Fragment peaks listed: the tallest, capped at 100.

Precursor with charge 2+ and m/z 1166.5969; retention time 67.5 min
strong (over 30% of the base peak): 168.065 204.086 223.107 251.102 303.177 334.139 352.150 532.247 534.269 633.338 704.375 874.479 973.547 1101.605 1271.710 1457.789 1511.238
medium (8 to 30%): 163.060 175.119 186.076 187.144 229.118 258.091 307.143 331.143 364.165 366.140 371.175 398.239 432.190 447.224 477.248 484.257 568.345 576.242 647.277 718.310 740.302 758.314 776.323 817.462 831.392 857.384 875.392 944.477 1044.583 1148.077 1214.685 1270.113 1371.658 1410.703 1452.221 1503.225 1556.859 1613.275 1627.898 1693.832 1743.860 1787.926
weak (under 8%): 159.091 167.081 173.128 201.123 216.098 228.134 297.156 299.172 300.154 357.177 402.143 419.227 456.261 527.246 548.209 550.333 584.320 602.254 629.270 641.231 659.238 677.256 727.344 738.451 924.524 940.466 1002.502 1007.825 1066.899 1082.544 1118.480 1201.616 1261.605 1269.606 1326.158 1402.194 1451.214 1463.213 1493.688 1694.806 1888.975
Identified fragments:
159.091 imm W
201.123 a2
216.098 int. AGS
228.134 int. GLG
229.118 b2
299.172 int. GLGA
300.154 b3
307.143 y2
331.143 int. C(+57.02)AV
357.177 b4
364.165 y3
432.190 int. TC(+57.02)AV
456.261 int. VWGL
477.248 y4
527.246 b6-18
534.269 y5
633.338 y6
704.375 y7
758.314 b8-18
776.323 b8
817.462 y8
857.384 b9-18
874.479 y9
875.392 b9
973.547 y10
1044.583 y11
1101.605 y12
1214.685 y13
1271.710 y14
1457.789 y15
1556.859 y16
1627.898 y17
1787.926 y18
1888.975 y19
Peptide call: VEAGSTC(+57.02)AVWGLGAVGLAVGLGC(+57.02)K [almost certain]
Calculated mass: 2331.1715 Da; Mass error: +3.3 ppm; Source protein: Alcohol dehydrogenase class-3 (Fdh, P46415); Residues: 192-215; Stretches of unproven order: V1-E2, C23-K24

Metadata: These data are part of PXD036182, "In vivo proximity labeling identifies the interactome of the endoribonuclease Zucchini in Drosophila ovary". The sample is from Drosophila melanogaster. Recorded for this sample: material: ovary; genotype: transgenic Zucchini-TurboID; treatment: bait: Zucchini-TurboID; extract: streptavidin-enriched biotinylated peptides. Digestion enzyme: trypsin. Peptides were fragmented with HCD and the spectra were recorded on Orbitrap Eclipse.